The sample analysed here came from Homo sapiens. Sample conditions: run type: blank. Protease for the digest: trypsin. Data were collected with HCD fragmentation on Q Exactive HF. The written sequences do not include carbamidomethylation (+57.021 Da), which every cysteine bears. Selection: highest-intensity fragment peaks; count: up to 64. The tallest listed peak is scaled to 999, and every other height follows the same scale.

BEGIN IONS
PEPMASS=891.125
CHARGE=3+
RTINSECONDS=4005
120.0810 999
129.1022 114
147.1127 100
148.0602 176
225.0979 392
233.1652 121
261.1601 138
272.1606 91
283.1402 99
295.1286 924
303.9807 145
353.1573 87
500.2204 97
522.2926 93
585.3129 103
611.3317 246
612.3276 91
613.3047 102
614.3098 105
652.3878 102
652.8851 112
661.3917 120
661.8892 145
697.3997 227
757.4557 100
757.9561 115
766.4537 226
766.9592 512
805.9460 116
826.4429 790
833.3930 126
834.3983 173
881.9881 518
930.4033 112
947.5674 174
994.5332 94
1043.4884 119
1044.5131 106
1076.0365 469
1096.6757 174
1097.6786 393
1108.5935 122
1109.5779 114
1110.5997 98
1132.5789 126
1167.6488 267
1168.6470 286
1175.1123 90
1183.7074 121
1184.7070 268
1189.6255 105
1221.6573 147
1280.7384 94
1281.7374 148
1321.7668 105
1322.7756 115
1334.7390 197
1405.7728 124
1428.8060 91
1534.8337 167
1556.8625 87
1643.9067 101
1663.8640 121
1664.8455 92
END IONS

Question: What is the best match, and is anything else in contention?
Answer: RAAGEVLEPANLLAEEKDEDLLFE, confident

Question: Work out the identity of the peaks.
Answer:
mz,ion
148.0602,y1 +E
295.1286,y2 +F
1044.5131,y18^2
697.3997,b7
826.4429,b8 +E
994.5332,b10 +PA
1221.6573,b12 +NL
611.3317,b12^2
1334.7390,b13 +L
1405.7728,b14 +A
1534.8337,b15 +E
1663.8640,b16 +E
1076.0365,b20^2
1132.5789,b21^2 +L
233.1652,internal LF-28
261.1601,internal LF
283.1402,internal PAN
120.0810,imm. F

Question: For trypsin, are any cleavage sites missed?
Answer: 2, namely after R1 and K17.